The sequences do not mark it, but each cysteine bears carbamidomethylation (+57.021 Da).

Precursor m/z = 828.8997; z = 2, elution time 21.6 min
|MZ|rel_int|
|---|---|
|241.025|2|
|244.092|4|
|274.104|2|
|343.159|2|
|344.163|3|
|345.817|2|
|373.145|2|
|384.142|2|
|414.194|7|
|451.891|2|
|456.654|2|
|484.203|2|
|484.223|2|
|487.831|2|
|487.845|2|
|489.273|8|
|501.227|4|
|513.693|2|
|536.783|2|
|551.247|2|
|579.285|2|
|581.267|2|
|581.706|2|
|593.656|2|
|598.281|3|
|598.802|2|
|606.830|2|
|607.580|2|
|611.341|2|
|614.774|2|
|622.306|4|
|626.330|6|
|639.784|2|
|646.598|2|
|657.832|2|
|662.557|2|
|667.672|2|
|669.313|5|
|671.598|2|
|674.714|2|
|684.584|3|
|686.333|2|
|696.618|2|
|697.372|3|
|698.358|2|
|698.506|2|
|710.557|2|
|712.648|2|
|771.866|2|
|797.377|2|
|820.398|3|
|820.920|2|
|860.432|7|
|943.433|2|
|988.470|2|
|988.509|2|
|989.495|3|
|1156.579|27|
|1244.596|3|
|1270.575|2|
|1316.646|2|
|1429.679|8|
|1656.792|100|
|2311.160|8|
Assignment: VQDASPAGAYAHTVNR
Confidence in the match: confident, 99%
Mods: none | Elemental formula: C70H109N23O24 | Calculated monoisotopic mass: 1655.8016 Da | Error: -10.1 ppm | Matched intensity: 68% | Backbone bonds with an ion: 10 of 15 | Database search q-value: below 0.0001 | Neutral mass: 1655.785 Da
Ion assignments: 274.10 = DAS internal, 343.16 = b3, 414.19 = b4, 484.20 = b5-NH3, 489.27 = y4, 501.23 = b5, 581.27 = b6-NH3, 598.28 = b6, 622.31 = y12^2+, 626.33 = y5, 657.83 = y13^2+, 669.31 = b7, 697.37 = y6, 797.38 = b9, 820.40 = precursor-NH3^2+, 860.43 = y7, 988.51 = y9, 1156.58 = y11, 1429.68 = y14, 1656.79 = precursor

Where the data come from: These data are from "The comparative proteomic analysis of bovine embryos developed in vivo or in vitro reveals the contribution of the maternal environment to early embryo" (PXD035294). Sampled organism(s): Bos taurus. The study compares the proteome of bovine embryos developed in vivo (recovered from superovulated, inseminated donors) with embryos produced in vitro, to assess the maternal contribution to early development. Pools of 4 grade-1 embryos at five stages (4-6 cell, 8-12 cell, morula, compact morula, blastocyst) were analysed by label-free quantitative nanoLC-MS/MS, with 3-4 pools per origin and stage. Protease used: trypsin. MS/MS acquired on timsTOF.